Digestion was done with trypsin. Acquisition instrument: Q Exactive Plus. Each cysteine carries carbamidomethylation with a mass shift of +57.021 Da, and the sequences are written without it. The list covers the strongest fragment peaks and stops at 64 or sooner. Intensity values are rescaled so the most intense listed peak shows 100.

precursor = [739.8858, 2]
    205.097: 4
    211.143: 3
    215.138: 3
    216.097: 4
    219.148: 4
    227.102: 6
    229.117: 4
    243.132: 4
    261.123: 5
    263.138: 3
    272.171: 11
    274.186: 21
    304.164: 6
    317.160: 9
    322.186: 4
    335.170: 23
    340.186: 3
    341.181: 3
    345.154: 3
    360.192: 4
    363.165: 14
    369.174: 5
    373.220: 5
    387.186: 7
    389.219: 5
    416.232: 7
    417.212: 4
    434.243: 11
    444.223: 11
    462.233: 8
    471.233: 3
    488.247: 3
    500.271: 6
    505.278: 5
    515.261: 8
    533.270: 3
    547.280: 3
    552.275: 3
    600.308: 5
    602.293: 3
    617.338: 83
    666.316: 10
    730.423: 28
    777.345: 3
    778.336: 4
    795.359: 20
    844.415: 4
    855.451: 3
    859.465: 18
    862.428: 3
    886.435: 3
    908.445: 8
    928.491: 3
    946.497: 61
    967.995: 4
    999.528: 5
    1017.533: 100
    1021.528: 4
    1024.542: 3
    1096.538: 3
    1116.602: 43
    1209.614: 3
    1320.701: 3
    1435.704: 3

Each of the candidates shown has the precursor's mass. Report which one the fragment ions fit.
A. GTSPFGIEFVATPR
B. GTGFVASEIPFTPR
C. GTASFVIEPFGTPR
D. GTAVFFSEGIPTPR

Candidate B: GTGFVASEIPFTPR. Matching the b and y ions to the spectrum gives 4 for A, 14 for B, 3 for C and 3 for D.

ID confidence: very high
Annotated peaks: 205.097 int. GF, 211.143 int. IP, 215.138 int. EI-CO, 216.097 b_3, 243.132 int. EI, 272.171 y_2, 304.164 int. GFV, 335.170 a_4, 340.186 int. EIP, 345.154 b_4-H2O, 363.165 b_4, 373.220 y_3, 387.186 int. VASE, 444.223 b_5-H2O, 462.233 b_5, 505.278 a_6, 515.261 b_6-H2O, 533.270 b_6, 600.308 y_5-NH3, 602.293 b_7-H2O, 617.338 y_5, 730.423 y_6, 844.415 b_9-H2O, 859.465 y_7, 862.428 b_9, 928.491 y_8-H2O, 946.497 y_8, 999.528 y_9-H2O, 1017.533 y_9, 1116.602 y_10, 1320.701 y_12